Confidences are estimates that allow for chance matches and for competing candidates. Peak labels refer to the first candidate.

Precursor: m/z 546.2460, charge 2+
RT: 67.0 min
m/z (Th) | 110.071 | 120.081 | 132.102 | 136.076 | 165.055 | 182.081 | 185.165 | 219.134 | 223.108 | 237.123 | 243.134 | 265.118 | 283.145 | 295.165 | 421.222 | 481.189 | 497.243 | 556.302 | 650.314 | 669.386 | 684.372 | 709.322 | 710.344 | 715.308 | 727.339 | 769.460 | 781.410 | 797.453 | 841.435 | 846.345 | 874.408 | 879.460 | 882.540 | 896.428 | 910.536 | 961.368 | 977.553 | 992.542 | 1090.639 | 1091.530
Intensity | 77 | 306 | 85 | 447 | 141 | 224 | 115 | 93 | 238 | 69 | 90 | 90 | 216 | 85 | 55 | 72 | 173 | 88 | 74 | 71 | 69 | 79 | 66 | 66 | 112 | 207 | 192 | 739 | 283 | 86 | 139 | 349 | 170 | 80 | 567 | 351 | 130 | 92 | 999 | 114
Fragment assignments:
110.071  imm(H)
132.102  y_1
136.076  imm(Y)
265.118  a_2
715.308  b_6
846.345  b_7
Top candidate: YEIHDGMNL, good, 90%
Mods: none; Molecular formula: C47H70N12O16S; Error: +1.9 ppm; Explained intensity: 11%; Bonds covered: 3 of 8; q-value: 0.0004; Source protein: Ubiquitin-like protein 5 (UBL5, Q9BZL1); Protein's organism: Homo sapiens; Residues the ladder does not order: Y1-G6
Likely co-fragmented peptide: VIEREGLLY (2+, m/z 546.31): y_1 182.081, y_2 295.165, b_6 684.372, b_7 797.453, y_7 879.460, b_8 910.536, y_8 992.542

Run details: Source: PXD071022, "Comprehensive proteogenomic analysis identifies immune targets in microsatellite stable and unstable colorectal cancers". Sample organism: Homo sapiens. Conditions of this sample: material: primary tumor tissue (large intestine); clinical group: colorectal adenocarcinoma; extract: HLA class I peptides (W6/32 immunoprecipitation). No enzymatic digestion preceded the measurement of these peptides. Instrument of acquisition: Orbitrap Ascend.